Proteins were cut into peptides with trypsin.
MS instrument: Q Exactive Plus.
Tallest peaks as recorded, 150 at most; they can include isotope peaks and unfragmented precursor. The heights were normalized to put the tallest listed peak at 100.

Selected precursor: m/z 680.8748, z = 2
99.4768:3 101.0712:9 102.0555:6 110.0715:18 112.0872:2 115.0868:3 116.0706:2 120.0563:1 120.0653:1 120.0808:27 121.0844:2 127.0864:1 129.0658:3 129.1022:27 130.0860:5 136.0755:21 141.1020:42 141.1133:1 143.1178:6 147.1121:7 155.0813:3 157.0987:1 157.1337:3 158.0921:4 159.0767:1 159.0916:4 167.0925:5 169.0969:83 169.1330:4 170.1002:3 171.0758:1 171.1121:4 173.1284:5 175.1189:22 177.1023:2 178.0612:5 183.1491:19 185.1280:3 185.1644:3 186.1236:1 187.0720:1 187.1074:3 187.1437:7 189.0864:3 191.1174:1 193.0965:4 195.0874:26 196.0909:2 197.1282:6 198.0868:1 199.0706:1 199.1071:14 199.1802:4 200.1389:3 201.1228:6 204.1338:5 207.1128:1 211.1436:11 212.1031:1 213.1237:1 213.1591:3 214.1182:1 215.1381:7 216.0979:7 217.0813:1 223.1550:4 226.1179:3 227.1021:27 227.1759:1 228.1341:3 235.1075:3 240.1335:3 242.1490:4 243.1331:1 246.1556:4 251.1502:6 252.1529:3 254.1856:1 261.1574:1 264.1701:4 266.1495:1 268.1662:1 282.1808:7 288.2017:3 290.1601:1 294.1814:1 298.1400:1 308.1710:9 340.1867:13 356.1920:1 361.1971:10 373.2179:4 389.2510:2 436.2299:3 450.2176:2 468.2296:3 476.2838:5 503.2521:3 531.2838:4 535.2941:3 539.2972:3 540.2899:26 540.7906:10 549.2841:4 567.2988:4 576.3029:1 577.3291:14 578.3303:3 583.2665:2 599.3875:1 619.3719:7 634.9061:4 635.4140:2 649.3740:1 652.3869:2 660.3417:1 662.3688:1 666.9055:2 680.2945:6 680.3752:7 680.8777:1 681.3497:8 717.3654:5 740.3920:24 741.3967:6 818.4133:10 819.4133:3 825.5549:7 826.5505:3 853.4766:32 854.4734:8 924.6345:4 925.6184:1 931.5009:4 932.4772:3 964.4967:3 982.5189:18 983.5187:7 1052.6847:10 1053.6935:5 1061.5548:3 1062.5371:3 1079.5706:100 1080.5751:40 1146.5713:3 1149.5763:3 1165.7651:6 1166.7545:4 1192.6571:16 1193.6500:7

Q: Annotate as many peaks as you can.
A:
| m/z | ion |
|---|---|
| 175.1189 | y1 |
| 288.2017 | y2 |
| 389.2510 | y3 |
| 476.2838 | y4 |
| 577.3291 | y5 |
| 740.3920 | y6 |
| 853.4766 | y7 |
| 982.5189 | y8 |
| 1079.5706 | y9 |
| 540.2899 | y9 2+ |
| 1192.6571 | y10 |
| 169.0969 | b2 |
| 282.1808 | b3 |
| 158.0921 | y1-NH3 |
| 1061.5548 | y9-H2O |
| 1062.5371 | y9-NH3 |
| 531.2838 | y9-H2O 2+ |
| 264.1701 | b3-H2O |
| 141.1020 | a2 |
| 254.1856 | a3 |
| 680.8777 | parent 2+ |
| 171.0758 | int(TS-H2O) |
| 183.1491 | int(PL-CO) |
| 187.1437 | int(TL-CO) |
| 189.0864 | int(TS) |
| 197.1282 | int(TL-H2O) |
| 199.1071 | int(PE-CO) |
| 211.1436 | int(PL) |
| 215.1381 | int(TL) |
| 227.1021 | int(PE) |
| 243.1331 | int(EL) |
| 340.1867 | int(LPE) |
| 503.2521 | int(PELY) |
| 102.0555 | E immonium |
| 112.0872 | R-NH3 immonium |
| 136.0755 | Y immonium |
| 170.1002 | b2 isotope |
| 540.7906 | y9 2+ isotope |
| 578.3303 | y5 isotope |
| 741.3967 | y6 isotope |
| 854.4734 | y7 isotope |
| 983.5187 | y8 isotope |
| 1080.5751 | y9 isotope |
| 1193.6500 | y10 isotope |

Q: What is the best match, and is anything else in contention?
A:
1) APLPELYTSTLR (prob. 0.99)

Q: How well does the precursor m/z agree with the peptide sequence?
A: Compared with the calculated m/z (680.8772), the error amounts to -3.5 ppm.

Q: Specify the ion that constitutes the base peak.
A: The signal at m/z 1079.5706 corresponds to y9, namely the last 9 residues (PELYTSTLR), charge 1+.

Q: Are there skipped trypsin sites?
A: None were missed.

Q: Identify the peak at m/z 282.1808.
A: m/z 282.1808 is b3: the first 3 residues (APL), charge 1+.